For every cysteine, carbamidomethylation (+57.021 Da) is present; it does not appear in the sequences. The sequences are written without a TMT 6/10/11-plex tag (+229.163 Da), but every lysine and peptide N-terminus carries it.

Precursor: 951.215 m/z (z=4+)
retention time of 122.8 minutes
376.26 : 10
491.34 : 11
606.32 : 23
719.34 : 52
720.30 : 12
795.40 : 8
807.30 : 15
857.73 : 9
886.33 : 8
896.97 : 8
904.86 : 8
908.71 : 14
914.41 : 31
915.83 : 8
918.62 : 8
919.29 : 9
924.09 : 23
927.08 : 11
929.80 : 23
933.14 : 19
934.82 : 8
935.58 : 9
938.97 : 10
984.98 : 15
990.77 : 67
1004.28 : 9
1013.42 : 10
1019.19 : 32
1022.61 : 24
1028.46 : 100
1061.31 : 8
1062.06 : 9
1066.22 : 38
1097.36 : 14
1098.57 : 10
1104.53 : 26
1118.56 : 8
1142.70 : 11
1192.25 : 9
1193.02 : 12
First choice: INHLEYEDQYKDDNFGEGN(deam)DGGILDDK
Probability correct: 0.30
Next best: IN(deam)HLEYEDQYKDDNFGEGNDGGILDDK (0.30); INHLEYEDQYKDDN(deam)FGEGNDGGILDDK (0.05); INHLEYEDQ(deam)YKDDNFGEGNDGGILDDK (0.05)
What each peak is (best match):
* 376.26 = y1+
* 491.34 = y2+
* 606.32 = y3+
* 719.34 = y4+
* 720.30 = y4+ isotope
* 795.40 = b15+++
* 914.41 = b19+++
* 990.77 = b22+++
* 1004.28 = b12++
* 1028.46 = b23+++
* 1061.31 = y8+ or b13++
* 1066.22 = b24+++
* 1118.56 = b14++
* 1192.25 = b15++

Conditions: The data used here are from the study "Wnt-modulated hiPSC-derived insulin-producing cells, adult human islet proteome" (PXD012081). The analysed material came from Homo sapiens. The sample: run type: fraction series; material: hiPSC-derived pancreatic endocrine cells and adult pancreatic islets (mixed in TMT pool); extract: basic pH reversed-phase peptide fraction. Peptides were generated by digestion with trypsin. MS instrument: Orbitrap Fusion | fragmentation: CID. The fragment scans are low resolution (about ±0.5 m/z).